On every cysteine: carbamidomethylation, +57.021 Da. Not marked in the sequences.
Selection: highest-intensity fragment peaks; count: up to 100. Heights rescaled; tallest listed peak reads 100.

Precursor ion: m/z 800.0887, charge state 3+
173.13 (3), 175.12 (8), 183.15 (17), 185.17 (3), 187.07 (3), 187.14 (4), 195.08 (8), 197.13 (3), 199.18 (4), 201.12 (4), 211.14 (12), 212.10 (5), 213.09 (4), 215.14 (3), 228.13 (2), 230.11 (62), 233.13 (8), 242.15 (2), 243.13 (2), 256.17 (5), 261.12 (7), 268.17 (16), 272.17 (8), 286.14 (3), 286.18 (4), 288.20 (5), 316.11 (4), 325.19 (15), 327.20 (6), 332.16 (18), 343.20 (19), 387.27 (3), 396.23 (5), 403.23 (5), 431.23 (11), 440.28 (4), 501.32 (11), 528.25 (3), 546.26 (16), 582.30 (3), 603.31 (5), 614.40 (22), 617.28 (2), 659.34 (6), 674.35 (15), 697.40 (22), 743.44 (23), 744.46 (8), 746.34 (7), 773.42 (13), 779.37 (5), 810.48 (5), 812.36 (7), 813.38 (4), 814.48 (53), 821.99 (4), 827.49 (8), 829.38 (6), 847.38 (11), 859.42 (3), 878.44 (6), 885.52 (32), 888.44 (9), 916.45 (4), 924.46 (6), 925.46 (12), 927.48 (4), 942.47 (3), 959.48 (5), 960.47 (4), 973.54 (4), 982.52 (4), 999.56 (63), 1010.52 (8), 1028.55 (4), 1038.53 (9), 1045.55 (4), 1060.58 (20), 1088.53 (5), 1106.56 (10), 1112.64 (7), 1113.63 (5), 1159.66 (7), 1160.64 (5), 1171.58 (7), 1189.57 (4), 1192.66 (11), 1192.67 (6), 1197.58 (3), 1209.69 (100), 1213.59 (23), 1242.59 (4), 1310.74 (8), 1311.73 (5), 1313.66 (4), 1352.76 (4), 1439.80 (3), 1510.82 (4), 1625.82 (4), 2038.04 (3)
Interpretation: TQLPYAVDAETPLNAAELNVLR [firm]
Chemical formula: C106H172N28O35
Theoretical neutral mass: 2397.2540 Da
Precursor mass error: -4.0 ppm
Bonds covered: 19 of 21
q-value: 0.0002
Species: Sordaria macrospora
Neutral mass: 2397.244 Da
Matched peaks: 1209.69 y11; 999.56 y9; 230.11 b2; 814.48 y7; 885.52 y8; 743.44 y6; 614.40 y5; 343.20 b3; 332.16 int PYA; 183.15 int LP-CO; 546.26 int PYAVD; 674.35 b6; 325.19 b3-H2O; 773.42 b7; 211.14 int LP; 431.23 int PYAV; 501.32 y4; 888.44 b8; 175.12 y1; 1310.74 y12; 233.13 int PY-CO; 1112.64 y10; 261.12 int PY; 327.20 int LNV; 1192.67 y11-NH3; 1088.53 b10; 603.31 b5; 396.23 int PLNA; 212.10 b2-H2O; 288.20 y2; 959.48 b9; 440.28 int LNVL; 213.09 b2-NH3; 1189.57 b11; 982.52 y9-NH3; 1510.82 y14; 1028.55 y19++; 316.11 int DAE; 286.14 int AVD; 387.27 y3; 2038.04 y19-H2O; 187.07 int DA; 215.14 int EL-CO; 942.47 b9-NH3; 1439.80 y13; 242.15 int QL; 228.13 int LN; 243.13 int EL

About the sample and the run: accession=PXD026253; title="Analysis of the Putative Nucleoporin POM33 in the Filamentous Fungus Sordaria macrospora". Sample from Sordaria macrospora. The sample: material: mycelium; medium: biomalt maize medium (BMM), liquid; time: 3 days growth; extract: anti-TagRFP-T pulldown, in-gel tryptic digest. Digestion was done with trypsin. Acquisition instrument: Q Exactive HF. Peaks come from MaxQuant's processed lists, in which most multiply charged fragments are given as 1+.